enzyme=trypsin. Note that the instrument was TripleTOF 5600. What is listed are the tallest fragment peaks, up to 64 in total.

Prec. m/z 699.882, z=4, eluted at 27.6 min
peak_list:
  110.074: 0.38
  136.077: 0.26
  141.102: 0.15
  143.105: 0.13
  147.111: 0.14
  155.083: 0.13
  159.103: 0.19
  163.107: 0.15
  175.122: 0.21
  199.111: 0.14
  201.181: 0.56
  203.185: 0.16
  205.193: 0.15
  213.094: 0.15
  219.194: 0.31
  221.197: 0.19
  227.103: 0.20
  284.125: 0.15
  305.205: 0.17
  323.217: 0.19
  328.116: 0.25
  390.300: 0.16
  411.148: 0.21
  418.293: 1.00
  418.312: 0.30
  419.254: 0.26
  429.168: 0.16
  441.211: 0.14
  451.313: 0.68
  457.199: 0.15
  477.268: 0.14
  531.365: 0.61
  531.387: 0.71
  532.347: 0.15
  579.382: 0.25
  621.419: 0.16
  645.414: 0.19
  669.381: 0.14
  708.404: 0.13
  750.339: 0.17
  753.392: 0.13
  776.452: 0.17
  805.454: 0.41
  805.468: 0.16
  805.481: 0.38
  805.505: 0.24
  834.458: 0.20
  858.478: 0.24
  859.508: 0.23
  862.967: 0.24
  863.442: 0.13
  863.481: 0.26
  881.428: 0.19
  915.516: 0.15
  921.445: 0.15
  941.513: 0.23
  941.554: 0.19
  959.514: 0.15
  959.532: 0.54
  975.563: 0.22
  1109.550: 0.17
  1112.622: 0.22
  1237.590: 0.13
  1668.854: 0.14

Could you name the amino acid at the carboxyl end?
K, lysine.

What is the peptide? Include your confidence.
[iTRAQ8plex]-ILPDDTLGPETEVHGLPEGAK[iTRAQ8plex]
How sure: confident
Alternatives: none found

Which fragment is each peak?
451.31: y(1), 579.38: y(3), 708.40: y(4), 805.47: y(5), 975.56: y(7), 1112.62: y(8), 834.46: y(13)++, 862.97: y(14)++, 418.29: b(1), 531.39: b(2), 858.48: b(5), 959.53: b(6), 941.51: b(6)-H2O, 390.30: a(1), 284.13: int. GPE, 110.07: Imm-H